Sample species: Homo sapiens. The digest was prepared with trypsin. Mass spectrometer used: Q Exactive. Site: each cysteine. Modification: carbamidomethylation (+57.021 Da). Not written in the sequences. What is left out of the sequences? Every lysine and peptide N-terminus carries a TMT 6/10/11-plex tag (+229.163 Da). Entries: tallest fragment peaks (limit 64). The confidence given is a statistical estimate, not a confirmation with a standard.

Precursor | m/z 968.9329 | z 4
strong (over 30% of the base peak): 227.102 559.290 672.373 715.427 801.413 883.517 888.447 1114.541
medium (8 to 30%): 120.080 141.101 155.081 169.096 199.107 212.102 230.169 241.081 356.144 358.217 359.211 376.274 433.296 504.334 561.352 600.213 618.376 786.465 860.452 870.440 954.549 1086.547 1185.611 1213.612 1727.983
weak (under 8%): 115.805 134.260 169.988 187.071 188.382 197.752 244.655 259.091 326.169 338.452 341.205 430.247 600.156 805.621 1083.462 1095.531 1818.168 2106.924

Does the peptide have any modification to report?
None to report.

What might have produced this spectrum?
EAELESPEVMPEEEDEDDEDGGEEAPAPGGAGK (prob. 99%)

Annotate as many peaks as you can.
mz,ion
141.10,internal-AP-28
155.08,internal-PG
169.10,internal-AP
187.07,internal-GE
199.11,internal-PE-28
212.10,internal-PGG
227.10,internal-PE
230.17,cleaved tag
241.08,internal-EE-18
259.09,internal-EE
326.17,internal-PEV
356.14,internal-PEE
358.22,y6(2+)
359.21,b1
376.27,y1
430.25,b2
433.30,y2
504.33,y3
559.29,b3
561.35,y4
600.21,internal-PEEED
618.38,y5
672.37,b4
715.43,y6
786.47,y7
801.41,b5
860.45,a6
870.44,b6-18
883.52,y8
888.45,b6
954.55,y9
1086.55,a8
1114.54,b8
1185.61,a9
1213.61,b9